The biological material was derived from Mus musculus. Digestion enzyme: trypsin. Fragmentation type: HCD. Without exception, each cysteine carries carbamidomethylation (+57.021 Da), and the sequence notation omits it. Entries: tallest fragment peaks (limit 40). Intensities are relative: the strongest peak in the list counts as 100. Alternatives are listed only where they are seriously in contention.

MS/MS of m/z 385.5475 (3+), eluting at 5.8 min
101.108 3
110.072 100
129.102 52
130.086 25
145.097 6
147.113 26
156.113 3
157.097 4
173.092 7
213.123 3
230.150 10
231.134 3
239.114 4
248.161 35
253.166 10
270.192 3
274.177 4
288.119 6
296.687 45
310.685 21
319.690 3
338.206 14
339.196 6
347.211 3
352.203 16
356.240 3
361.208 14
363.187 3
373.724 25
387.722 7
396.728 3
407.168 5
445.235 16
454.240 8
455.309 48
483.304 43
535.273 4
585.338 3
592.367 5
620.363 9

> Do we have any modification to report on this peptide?
No, none to report.

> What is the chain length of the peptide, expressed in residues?
Its length is 11 residues.

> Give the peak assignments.
147.113: y1 +K | 248.161: y2 +T | 363.187: y3 +D | 535.273: y5 +TA | 270.192: b2 +IR | 483.304: b5 +GGV | 620.363: b6 +H | 310.685: b6^2 | 361.208: b7^2 +T | 396.728: b8^2 +A | 454.240: b9^2 +D | 129.102: y1-H2O | 130.086: y1-NH3 | 230.150: y2-H2O | 231.134: y2-NH3 | 173.092: y3-H2O^2 | 253.166: b2-NH3 | 352.203: b7-H2O^2 | 387.722: b8-H2O^2 | 445.235: b9-H2O^2 | 455.309: a5 | 592.367: a6 | 157.097: int. GV | 239.114: int. HT | 288.119: int. TAD | 101.108: imm K | 110.072: imm H

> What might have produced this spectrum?
IRGGVHTADTK
Reliability: very strong, 99%
Close rivals: none close

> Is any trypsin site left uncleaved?
The number of missed sites is 1: after R2.

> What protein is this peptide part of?
RNA 3'-terminal phosphate cyclase (RtcA, Q9D7H3), residues 84 to 94.

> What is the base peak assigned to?
The signal at m/z 110.072 corresponds to imm H, namely the immonium ion of histidine.

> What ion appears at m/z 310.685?
The m/z 310.685 peak is b6^2, meaning the first 6 residues (IRGGVH), charge 2+.